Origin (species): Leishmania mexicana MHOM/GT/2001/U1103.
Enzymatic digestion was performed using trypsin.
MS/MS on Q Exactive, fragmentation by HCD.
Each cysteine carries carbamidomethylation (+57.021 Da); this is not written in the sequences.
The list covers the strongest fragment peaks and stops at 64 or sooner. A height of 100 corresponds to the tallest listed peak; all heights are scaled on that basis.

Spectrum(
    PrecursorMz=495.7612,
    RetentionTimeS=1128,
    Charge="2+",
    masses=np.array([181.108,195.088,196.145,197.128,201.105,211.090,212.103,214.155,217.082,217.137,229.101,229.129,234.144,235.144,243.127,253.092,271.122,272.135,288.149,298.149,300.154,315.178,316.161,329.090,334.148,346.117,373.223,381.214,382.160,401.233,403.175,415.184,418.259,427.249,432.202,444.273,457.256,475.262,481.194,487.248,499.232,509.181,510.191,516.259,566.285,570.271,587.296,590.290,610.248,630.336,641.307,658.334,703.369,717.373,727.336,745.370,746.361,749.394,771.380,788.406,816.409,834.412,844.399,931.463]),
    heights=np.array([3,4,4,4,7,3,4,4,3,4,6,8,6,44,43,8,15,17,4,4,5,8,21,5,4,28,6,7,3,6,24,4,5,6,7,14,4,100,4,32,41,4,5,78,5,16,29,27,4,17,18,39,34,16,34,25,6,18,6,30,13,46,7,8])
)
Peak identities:
475.262 y5
590.290 y6 +D
703.369 y7 +L
834.412 y8 +M
288.149 b2 +RM
401.233 b3 +L
516.259 b4 +D
587.296 b5 +A
658.334 b6 +A
745.370 b7 +S
816.409 b8 +A
229.129 y2-NH3
315.178 y3-H2O
316.161 y3-NH3
457.256 y5-H2O
271.122 b2-NH3
499.232 b4-NH3
570.271 b5-NH3
641.307 b6-NH3
630.336 a6
717.373 a7
788.406 a8
487.248 p-NH3 2+
300.154 int LDA
Leading candidate: RMLDAASAR
Reliability: firm, 99%
Other possibilities: none in contention
PTMs: none
Molecular formula: C39H71N15O13S
Mass error: +0.2 ppm
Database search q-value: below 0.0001